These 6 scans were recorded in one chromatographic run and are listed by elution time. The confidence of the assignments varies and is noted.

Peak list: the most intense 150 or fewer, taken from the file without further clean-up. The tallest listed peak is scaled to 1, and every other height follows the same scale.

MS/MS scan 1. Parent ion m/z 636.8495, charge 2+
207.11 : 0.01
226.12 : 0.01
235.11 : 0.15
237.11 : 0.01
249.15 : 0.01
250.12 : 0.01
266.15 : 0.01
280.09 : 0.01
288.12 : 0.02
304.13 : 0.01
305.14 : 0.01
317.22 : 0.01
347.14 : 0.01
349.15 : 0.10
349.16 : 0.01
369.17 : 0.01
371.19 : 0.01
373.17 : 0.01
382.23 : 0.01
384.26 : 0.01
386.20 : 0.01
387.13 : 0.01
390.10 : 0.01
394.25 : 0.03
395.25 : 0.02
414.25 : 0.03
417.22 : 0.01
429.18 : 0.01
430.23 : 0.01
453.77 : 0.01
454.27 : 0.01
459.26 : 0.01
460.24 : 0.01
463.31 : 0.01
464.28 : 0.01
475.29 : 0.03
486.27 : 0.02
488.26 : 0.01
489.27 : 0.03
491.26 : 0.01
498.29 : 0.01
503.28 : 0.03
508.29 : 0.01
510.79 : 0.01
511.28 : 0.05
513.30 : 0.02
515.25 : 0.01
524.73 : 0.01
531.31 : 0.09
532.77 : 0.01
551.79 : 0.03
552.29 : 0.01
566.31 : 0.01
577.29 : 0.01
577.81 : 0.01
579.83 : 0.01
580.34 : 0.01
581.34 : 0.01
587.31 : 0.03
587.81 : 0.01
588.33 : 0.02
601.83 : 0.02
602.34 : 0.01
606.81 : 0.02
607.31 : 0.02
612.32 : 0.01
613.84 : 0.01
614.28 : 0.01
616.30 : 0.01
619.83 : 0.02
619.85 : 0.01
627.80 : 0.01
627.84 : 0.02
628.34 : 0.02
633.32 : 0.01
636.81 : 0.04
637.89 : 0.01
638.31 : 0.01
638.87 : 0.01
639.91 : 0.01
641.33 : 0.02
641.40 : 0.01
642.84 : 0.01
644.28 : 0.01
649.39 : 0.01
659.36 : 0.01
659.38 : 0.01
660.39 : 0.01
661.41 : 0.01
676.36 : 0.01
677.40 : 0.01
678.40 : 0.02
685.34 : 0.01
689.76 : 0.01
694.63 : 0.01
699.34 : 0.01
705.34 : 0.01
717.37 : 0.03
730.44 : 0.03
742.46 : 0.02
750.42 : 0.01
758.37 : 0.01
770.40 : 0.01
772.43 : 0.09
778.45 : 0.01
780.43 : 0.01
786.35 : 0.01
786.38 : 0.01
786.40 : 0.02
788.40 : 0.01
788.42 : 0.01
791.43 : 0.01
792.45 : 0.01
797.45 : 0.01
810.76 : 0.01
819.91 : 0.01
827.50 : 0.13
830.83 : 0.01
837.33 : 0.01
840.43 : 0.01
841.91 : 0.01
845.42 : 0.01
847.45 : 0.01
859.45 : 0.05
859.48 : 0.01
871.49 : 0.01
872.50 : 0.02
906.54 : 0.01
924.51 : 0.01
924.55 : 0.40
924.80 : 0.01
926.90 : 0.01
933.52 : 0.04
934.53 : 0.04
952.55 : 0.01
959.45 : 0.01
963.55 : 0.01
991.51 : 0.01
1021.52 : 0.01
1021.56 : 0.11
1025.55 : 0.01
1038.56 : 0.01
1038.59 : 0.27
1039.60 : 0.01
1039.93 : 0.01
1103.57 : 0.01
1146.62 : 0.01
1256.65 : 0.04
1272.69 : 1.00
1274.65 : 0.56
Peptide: unidentified
Several fragments fit a peptide of similar m/z: TADKAEAVGDAVK [z=2] - 317.22 y3, 588.33 y6, 616.30 b6, 786.40 b8, 788.42 y8, 859.45 y9

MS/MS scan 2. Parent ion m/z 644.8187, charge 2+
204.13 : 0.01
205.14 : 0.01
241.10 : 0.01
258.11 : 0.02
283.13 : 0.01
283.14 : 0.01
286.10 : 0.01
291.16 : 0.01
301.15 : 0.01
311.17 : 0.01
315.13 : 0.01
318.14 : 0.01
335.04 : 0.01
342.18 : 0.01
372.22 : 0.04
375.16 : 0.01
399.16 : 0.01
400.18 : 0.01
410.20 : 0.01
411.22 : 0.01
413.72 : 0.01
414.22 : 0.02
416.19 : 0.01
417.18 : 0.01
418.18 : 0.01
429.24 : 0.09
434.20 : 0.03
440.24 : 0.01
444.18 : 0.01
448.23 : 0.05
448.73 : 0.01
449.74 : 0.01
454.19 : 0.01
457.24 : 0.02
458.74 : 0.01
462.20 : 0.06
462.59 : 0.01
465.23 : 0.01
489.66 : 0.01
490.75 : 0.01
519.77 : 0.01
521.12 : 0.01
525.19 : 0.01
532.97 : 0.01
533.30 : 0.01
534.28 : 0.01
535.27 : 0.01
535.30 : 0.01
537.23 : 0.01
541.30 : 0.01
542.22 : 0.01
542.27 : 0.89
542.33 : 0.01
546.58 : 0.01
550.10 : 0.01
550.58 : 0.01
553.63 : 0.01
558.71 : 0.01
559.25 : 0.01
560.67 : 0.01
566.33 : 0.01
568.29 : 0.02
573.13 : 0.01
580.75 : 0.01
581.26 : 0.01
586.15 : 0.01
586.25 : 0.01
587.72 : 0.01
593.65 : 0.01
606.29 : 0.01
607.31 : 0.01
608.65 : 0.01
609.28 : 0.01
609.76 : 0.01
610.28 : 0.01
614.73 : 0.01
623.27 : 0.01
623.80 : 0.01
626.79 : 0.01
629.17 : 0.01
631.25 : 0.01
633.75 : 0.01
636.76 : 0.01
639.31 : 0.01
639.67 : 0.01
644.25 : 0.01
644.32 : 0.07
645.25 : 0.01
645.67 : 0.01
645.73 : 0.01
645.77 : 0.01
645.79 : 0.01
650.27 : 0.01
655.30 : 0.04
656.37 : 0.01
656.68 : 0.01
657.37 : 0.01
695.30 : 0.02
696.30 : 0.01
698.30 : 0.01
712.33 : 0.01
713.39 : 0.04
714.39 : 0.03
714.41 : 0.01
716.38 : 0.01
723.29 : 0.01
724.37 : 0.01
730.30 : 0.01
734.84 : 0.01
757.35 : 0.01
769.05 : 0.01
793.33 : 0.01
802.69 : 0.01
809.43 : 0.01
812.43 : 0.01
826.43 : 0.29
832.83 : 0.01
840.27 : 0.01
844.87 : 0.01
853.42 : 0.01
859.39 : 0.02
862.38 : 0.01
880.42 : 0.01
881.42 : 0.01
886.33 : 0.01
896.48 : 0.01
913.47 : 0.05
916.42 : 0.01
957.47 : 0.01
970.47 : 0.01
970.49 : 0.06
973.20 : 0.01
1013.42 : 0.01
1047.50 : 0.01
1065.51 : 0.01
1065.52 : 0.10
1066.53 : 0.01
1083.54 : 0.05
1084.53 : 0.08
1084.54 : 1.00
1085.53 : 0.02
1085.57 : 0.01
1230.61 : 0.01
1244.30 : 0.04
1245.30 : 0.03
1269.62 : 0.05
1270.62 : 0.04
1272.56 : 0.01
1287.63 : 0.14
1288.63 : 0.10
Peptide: no reliable match

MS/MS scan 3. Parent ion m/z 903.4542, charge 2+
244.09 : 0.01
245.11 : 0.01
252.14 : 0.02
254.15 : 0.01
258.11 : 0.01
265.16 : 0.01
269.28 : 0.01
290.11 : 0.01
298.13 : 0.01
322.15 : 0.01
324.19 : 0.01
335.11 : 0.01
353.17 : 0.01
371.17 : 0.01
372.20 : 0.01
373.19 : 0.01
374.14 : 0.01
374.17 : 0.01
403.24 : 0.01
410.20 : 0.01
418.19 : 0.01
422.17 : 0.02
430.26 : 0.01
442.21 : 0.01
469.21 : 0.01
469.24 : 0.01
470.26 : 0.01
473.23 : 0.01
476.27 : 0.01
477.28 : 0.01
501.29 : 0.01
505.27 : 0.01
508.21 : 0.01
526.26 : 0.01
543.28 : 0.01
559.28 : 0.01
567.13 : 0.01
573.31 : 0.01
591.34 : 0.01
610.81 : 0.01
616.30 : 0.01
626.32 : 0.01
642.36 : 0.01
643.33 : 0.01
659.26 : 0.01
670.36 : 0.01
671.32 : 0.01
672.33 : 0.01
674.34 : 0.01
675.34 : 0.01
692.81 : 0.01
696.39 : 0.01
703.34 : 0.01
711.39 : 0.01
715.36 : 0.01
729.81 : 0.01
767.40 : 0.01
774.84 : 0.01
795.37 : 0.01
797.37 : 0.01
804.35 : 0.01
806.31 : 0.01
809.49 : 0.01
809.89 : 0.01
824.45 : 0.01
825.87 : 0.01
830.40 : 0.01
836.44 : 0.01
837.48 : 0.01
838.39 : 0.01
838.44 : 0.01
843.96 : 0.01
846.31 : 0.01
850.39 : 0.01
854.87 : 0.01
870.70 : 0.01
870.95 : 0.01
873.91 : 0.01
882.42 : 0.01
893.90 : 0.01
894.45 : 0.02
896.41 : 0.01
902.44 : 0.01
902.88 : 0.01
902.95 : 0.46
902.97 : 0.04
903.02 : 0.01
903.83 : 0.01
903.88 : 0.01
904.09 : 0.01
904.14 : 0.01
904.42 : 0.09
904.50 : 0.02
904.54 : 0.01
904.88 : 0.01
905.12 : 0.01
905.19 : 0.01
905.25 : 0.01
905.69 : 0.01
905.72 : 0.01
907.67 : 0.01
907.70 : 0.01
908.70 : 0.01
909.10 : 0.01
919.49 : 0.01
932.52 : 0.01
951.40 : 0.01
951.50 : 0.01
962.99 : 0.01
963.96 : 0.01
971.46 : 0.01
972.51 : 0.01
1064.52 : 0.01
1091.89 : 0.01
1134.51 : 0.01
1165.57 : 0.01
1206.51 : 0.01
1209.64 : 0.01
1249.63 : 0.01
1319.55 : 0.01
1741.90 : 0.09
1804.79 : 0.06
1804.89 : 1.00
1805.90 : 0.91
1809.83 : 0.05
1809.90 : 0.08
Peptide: ASLREDSDIVLVGEM(ox)R - tentative
Labelled peaks: 1805.90 prec, 894.45 prec-H2O 2+, 508.21 y4, 322.15 y2, 254.15 b3-H2O, 616.30 y11-H2O 2+, 672.33 b6, 703.34 y6-NH3, 559.28 y10-NH3 2+, 1249.63 y11, 932.52 y8

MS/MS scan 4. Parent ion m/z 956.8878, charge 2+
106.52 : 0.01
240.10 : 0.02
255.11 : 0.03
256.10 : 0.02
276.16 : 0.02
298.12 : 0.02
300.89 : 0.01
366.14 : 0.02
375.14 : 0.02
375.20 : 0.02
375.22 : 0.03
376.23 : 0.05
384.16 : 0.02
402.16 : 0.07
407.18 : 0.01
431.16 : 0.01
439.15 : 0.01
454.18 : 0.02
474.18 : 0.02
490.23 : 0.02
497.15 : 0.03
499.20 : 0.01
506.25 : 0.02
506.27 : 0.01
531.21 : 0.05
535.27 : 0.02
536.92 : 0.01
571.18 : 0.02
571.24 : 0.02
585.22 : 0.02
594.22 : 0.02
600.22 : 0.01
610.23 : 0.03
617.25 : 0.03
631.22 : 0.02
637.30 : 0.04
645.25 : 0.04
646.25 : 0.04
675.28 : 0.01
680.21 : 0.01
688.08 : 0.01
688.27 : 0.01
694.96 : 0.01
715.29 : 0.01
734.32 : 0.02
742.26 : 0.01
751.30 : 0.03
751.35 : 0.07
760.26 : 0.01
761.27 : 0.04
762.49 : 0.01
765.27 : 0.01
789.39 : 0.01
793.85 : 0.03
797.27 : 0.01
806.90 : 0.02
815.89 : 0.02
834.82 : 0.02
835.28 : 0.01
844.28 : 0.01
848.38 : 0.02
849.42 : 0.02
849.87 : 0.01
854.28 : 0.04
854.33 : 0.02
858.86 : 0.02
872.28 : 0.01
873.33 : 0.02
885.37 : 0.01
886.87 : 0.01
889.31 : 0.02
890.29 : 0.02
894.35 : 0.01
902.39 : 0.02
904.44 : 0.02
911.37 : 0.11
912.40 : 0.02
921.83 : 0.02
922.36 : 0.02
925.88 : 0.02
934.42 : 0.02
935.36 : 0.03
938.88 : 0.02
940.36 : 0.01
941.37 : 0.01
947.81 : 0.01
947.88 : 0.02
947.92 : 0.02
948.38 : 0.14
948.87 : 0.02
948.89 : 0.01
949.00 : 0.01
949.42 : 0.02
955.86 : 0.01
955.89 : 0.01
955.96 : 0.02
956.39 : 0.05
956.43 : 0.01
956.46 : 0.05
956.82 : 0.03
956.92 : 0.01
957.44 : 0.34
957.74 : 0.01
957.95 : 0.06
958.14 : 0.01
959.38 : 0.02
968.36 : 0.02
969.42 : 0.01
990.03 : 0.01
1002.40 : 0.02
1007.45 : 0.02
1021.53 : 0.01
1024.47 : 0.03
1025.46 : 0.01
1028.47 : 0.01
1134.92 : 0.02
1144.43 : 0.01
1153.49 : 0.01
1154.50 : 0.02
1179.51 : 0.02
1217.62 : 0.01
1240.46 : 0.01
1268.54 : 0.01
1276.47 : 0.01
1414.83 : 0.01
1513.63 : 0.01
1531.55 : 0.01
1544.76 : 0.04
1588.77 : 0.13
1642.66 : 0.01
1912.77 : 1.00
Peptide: not identified

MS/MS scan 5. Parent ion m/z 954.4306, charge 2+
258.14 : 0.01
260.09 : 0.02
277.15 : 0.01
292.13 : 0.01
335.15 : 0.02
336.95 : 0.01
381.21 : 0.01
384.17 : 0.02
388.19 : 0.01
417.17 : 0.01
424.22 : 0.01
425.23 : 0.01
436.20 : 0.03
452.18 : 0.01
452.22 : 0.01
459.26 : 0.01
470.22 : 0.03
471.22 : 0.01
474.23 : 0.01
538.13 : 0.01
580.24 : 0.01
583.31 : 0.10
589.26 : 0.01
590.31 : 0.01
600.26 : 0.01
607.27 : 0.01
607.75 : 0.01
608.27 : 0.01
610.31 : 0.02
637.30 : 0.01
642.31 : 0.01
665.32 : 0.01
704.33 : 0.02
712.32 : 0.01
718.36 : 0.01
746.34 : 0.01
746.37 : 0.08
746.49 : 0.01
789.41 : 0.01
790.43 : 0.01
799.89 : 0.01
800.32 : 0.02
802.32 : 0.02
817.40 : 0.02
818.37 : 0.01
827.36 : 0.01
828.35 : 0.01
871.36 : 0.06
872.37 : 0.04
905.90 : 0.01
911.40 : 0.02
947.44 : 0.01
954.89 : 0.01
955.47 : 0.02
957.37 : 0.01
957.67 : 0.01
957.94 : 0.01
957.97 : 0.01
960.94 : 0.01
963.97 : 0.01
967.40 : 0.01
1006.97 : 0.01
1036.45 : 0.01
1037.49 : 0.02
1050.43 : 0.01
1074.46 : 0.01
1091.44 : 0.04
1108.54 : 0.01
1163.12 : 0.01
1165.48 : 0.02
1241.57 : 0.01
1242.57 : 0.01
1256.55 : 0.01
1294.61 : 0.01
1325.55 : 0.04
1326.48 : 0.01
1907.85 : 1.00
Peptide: no reliable match

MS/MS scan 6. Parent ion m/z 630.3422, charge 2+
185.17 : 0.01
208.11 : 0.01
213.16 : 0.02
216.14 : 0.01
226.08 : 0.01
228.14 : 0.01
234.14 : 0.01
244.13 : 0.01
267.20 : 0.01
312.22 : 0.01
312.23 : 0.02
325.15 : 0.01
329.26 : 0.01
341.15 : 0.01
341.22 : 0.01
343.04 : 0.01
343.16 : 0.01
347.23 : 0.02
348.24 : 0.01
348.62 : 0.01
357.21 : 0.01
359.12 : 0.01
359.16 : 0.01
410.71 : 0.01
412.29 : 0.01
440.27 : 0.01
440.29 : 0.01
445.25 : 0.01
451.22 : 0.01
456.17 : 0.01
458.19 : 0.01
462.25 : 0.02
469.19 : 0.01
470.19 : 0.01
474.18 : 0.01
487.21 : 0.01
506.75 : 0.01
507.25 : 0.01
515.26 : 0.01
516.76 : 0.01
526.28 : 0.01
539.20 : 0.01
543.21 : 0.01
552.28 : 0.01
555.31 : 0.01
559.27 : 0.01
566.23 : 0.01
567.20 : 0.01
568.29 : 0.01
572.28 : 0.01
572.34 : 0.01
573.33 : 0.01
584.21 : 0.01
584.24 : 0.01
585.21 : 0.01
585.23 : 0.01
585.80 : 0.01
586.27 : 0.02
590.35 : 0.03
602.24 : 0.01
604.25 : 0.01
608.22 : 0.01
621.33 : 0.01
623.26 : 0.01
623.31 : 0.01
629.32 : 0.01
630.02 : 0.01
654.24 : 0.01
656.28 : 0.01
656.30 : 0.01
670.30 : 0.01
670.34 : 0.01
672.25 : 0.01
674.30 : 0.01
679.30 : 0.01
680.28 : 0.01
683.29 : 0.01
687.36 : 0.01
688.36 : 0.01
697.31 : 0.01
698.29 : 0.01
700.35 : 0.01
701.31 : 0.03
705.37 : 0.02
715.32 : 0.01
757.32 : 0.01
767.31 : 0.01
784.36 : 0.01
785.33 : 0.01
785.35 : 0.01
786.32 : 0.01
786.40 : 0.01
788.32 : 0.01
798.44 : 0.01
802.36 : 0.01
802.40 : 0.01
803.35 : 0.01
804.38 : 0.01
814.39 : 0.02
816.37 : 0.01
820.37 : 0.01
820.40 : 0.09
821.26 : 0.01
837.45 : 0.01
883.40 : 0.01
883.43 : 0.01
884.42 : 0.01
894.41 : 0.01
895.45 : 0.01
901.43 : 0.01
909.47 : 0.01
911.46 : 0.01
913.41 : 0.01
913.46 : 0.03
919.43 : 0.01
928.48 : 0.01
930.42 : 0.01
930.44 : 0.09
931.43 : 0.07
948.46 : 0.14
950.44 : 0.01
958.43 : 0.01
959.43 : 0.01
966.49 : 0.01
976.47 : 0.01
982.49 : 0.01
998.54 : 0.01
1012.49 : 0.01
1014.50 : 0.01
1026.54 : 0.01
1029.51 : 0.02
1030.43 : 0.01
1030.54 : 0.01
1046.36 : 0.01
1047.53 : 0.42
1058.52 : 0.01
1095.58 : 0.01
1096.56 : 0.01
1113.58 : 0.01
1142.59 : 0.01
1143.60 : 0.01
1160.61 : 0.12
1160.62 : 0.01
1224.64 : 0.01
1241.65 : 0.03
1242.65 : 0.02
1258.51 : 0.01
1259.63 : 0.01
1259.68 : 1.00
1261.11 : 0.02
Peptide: unidentified

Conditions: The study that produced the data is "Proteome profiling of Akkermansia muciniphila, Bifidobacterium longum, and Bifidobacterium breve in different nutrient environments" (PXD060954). Sample source (organism): Akkermansia muciniphila ATCC BAA-835. Cell pellets lysed in 8 M urea, reduced, FASP alkylation and trypsin digestion, C18 ZipTip desalting; nanoElute C18 (25 cm Aurora) separation on a timsTOF Pro in positive DDA-PASEF mode; spectral counting (NSAF) quantification. Sample details: strain: ATCC BAA-835; treatment: monoculture; medium: BHI base medium; material: cell pellet; time: 24 h. Protease: trypsin. Spectra from timsTOF Pro.